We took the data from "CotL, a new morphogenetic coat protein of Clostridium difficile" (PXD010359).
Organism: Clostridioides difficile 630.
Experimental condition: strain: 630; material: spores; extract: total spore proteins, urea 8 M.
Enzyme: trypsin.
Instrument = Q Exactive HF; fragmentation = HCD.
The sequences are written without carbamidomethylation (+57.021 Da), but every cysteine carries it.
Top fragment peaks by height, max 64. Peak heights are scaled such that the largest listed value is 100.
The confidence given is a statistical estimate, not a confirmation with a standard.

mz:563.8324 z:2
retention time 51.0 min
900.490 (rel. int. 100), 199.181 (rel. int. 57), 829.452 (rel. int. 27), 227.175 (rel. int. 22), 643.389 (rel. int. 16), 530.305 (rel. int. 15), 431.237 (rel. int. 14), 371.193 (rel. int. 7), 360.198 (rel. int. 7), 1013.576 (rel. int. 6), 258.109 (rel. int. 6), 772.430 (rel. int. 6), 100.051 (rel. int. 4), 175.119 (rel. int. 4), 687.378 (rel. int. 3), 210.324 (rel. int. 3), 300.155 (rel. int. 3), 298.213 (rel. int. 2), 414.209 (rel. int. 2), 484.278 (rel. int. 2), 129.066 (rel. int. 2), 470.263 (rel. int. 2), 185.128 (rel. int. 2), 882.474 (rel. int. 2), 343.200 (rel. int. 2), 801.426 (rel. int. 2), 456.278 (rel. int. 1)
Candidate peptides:
- IIAGELVAGGAR	0.99
Mods: none | Molecular formula: C49H87N15O15 | Calculated mass: 1125.6506 Da | Explained intensity: 95% | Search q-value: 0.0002 | Protein: Ferredoxin/flavodoxin oxidoreductase,alpha subunit (CD630_01160, Q18CK8) | Protein's organism: Clostridioides difficile | Precursor neutral mass: 1125.650 Da
Peak assignments:
- y1, 175.119
- y4, 360.198
- y5, 431.237
- y6, 530.305
- y7, 643.389
- y8, 772.430
- y9, 829.452
- y10, 900.490
- y11, 1013.576
- b2, 227.175
- b3, 298.213
- b5, 484.278
- y5-NH3, 414.209
- y10-H2O, 882.474
- a2, 199.181
- a5, 456.278
- int AG, 129.066
- int IA, 185.128
- int AGE, 258.109
- int GEL, 300.155
- int IAGE, 371.193